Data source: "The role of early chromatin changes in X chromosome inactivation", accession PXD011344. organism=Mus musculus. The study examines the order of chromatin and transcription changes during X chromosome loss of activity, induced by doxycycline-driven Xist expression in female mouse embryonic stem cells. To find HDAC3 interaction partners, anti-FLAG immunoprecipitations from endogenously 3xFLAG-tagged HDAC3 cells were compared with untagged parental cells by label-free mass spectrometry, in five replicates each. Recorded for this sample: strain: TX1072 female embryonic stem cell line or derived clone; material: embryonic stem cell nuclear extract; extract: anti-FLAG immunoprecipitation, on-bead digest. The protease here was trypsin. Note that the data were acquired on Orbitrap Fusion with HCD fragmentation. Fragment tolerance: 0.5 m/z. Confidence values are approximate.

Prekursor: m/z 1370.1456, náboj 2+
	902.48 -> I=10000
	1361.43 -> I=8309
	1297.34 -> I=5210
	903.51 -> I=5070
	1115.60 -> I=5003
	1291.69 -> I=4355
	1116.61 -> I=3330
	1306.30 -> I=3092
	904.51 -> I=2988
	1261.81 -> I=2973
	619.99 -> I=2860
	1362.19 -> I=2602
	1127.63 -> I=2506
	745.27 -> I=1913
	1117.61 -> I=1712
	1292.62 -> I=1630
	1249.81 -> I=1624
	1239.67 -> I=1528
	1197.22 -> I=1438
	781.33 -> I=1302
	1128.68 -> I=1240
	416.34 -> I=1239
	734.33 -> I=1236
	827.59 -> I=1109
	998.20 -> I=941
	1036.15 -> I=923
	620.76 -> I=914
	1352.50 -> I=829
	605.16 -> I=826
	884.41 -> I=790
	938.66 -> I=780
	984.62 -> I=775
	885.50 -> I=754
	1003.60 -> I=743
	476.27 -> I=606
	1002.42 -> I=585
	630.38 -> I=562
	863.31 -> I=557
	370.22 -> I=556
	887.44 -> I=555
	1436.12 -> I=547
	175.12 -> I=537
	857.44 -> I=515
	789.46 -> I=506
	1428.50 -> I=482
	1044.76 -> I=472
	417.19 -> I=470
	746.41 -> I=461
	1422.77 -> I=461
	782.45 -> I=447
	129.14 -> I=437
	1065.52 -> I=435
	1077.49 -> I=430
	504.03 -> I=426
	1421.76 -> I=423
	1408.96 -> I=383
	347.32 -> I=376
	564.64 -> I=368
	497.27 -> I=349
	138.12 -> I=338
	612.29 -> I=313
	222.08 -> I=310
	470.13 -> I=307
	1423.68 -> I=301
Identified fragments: y3+ 347.32, y4+ 476.27, y5+ 605.16, y6+ 734.33, y7+ 863.31, y16++ 998.20, y20++ 1249.81, b3+ 370.22, b5+ 630.38, b6+ 745.27, b8+ 1002.42, b19++ 1197.22, b20++ 1261.81, b21++ 1297.34, y1-H2O+ 129.14, b5-H2O+ 612.29, b7-NH3+ 857.44, b8-H2O+ 984.62, parent-H2O++ 1361.43, b6+ isotope 746.41
Proposed sequence: LKQMEDEKNSFREQLEEEEEAK
How sure: secure, 99%
PTMs: none; Elemental formula: C114H183N31O45S; Error: +2.2 ppm; Explained intensity: 31%; Taxon: Mus musculus; Neutral mass: 2738.277 Da